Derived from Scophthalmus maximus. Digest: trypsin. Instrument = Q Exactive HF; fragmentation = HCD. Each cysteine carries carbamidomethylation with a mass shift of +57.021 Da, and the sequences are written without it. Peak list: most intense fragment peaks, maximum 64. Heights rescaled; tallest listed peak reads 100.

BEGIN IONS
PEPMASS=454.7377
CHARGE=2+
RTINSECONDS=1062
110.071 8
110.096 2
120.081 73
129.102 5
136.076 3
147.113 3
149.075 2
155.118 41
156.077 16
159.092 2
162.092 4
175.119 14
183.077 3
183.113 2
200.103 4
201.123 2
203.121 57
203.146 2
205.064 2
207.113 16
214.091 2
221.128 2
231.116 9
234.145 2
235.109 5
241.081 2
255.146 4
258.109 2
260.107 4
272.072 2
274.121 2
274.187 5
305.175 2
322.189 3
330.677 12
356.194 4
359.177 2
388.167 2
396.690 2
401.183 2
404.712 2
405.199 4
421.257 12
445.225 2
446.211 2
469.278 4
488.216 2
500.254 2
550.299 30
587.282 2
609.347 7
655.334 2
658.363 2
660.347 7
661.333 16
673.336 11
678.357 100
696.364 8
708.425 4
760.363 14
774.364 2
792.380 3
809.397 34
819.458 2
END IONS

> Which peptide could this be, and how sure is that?
VMQEFVR
Estimated confidence: 99%
Competing matches: none

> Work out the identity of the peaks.
678.357 -> y5, 120.081 -> F immonium, 203.121 -> a2, 809.397 -> y6, 550.299 -> y4, 661.333 -> y5-NH3, 175.119 -> y1, 330.677 -> y5-H2O 2+, 421.257 -> y3, 231.116 -> b2, 660.347 -> y5-H2O, 274.187 -> y2, 405.199 -> y6 2+, 260.107 -> int(MQ), 488.216 -> b4, 396.690 -> y6-NH3 2+, 258.109 -> int(QE), 359.177 -> b3

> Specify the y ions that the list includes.
y1, y2, y3, y4, y5 and y6.